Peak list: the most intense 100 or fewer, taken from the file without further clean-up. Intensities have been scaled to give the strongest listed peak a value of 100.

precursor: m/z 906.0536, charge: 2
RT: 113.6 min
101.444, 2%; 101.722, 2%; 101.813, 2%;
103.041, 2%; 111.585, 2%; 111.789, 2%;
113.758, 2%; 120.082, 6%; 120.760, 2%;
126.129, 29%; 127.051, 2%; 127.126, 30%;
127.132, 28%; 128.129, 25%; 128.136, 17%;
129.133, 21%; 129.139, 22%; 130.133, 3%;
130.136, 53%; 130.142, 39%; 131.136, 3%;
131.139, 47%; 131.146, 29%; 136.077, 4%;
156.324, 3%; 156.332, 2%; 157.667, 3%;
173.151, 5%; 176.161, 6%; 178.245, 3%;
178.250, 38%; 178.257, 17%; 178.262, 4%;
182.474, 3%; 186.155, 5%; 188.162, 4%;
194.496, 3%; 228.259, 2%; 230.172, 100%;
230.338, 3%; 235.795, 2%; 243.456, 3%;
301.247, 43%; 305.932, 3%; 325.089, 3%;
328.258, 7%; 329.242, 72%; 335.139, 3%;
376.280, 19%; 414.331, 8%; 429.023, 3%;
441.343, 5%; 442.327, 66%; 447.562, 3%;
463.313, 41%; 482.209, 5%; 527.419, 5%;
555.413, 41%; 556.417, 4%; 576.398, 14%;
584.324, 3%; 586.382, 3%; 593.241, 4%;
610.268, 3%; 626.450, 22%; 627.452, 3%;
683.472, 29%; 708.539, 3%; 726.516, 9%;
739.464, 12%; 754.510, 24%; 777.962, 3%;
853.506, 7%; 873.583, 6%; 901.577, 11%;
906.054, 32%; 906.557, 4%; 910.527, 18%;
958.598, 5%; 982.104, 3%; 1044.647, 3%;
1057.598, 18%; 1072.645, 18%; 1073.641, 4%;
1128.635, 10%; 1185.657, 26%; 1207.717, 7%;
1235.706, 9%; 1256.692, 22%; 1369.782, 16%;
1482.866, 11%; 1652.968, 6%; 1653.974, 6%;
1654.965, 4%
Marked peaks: y1 +K[TMT6plex] = 376.28; y2 +S = 463.31; y3 +I = 576.40; y4 +Y = 739.46; y5 +N = 853.51; y6 +G = 910.53; y7 +F = 1057.60; y8 +A = 1128.64; y9 +G = 1185.66; y10 +A = 1256.69; y11 +L = 1369.78; y12 +L = 1482.87; b1 +[TMT6plex]-V = 329.24; b2 +L = 442.33; b3 +L = 555.41; b4 +A = 626.45; b5 +G = 683.47; b6 +A = 754.51; b7 +F = 901.58; b8 +G = 958.60; b9 +N = 1072.65; b10 +Y = 1235.71; y9-18(2+) = 584.32; a1 = 301.25; a2 = 414.33; a3 = 527.42; a6 = 726.52; a7 = 873.58; a9 = 1044.65; a10 = 1207.72; p(2+) = 906.05; int GNY = 335.14; int FGNY = 482.21; imm(F) = 120.08; imm(Y) = 136.08; whole tag = 230.17; tag reporter = 126.13; tag reporter = 127.13; tag reporter = 127.13; tag reporter = 128.13; tag reporter = 128.14; tag reporter = 129.13; tag reporter = 129.14; tag reporter = 130.13; tag reporter = 130.14; tag reporter = 130.14; tag reporter = 131.14; tag reporter = 131.14; tag reporter = 131.15; b3 iso1 = 556.42; b4 iso1 = 627.45; p(2+) iso1 = 906.56; b9 iso1 = 1073.64
Leading candidate: [TMT6plex]-VLLAGAFGNYISK[TMT6plex] (secure, 99%)
Molecular formula: C80[13C]8H141N17[15N]2O21
Error: +9.3 ppm
Share of listed intensity explained: 86%
Cleavages seen: 12 of 12
Measured neutral mass: 1810.093 Da

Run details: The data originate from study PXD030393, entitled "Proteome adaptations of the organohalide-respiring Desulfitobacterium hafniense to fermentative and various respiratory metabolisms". Taxonomy: Desulfitobacterium hafniense DCB-2. Experimental condition: strain: DCB-2; material: cells; extract: OFF-Gel peptide fraction; fraction: 12. Proteolysis: trypsin. Spectra from Orbitrap Fusion Lumos, fragmentation method HCD.